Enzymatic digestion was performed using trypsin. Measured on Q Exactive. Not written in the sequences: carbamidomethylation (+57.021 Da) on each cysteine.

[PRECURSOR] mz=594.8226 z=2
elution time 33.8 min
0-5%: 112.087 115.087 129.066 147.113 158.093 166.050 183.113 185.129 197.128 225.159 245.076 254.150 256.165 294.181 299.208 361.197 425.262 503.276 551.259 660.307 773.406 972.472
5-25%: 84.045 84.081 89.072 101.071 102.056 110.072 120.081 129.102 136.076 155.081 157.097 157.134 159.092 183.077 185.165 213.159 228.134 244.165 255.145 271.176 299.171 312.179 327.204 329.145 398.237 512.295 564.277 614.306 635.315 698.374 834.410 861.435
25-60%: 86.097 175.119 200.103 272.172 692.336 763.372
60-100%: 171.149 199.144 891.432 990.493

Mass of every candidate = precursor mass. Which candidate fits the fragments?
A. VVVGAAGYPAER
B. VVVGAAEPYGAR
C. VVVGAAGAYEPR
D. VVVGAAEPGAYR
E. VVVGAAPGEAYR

(C)

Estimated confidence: firm
Matched peaks: Imm-E-H2O = 84.045, int(GA-CO) = 101.071, Imm-E = 102.056, Imm-R-NH3 = 112.087, int(GA) = 129.066, int(VG-CO) = 129.102, Imm-Y = 136.076, int(VG) = 157.097, y1-NH3 = 158.093, a2 = 171.149, y1 = 175.119, b2 = 199.144, int(VGA) = 228.134, y2-NH3 = 255.145, int(VVG) = 256.165, y2 = 272.172, int(VGAA) = 299.171, int(VVGA) = 327.204, y4 = 564.277, y5 = 635.315, y6 = 692.336, y7 = 763.372, y8 = 834.410, y9 = 891.432, y10 = 990.493
Another precursor seems to contribute: AQEYWSIHR/2 at m/z 595.29, with b2 = 200.103, y2 = 312.179, b3 = 329.145, y3 = 425.262, y4 = 512.295, y5 = 698.374, y6 = 861.435